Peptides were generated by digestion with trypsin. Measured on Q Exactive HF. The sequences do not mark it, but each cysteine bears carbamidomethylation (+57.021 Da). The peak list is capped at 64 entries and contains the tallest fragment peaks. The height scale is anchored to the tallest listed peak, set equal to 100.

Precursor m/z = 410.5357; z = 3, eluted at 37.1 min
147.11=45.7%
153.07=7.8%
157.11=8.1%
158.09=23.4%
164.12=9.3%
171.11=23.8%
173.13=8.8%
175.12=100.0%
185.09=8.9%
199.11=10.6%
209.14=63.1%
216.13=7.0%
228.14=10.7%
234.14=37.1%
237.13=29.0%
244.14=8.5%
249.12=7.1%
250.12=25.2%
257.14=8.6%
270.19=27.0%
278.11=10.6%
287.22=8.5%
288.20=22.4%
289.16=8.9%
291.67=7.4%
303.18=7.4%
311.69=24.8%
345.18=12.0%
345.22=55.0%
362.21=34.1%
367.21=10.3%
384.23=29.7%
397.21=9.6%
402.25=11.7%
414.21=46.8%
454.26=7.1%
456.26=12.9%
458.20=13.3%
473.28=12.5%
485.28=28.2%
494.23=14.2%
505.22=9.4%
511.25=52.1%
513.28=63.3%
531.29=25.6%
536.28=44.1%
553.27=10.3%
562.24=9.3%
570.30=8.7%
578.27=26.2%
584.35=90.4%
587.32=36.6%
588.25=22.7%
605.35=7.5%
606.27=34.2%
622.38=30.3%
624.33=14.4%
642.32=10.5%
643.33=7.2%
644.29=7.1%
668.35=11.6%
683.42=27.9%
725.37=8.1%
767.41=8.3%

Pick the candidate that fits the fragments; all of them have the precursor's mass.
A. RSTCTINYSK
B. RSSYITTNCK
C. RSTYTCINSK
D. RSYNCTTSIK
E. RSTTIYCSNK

A, that is, RSTCTINYSK. How many b and y ions match? 11 for A, 3 for B, 4 for C, 2 for D and 3 for E.

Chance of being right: 99%
What each peak is: 147.11 [y1] | 199.11 [y3^2] | 216.13 [y2-18] | 234.14 [y2] | 244.14 [b2] | 345.18 [b3] | 397.21 [y3] | 494.23 [y4-17] | 505.22 [b4] | 511.25 [y4] | 578.27 [a5] | 588.25 [b5-18] | 606.27 [b5] | 624.33 [y5] | 725.37 [y6]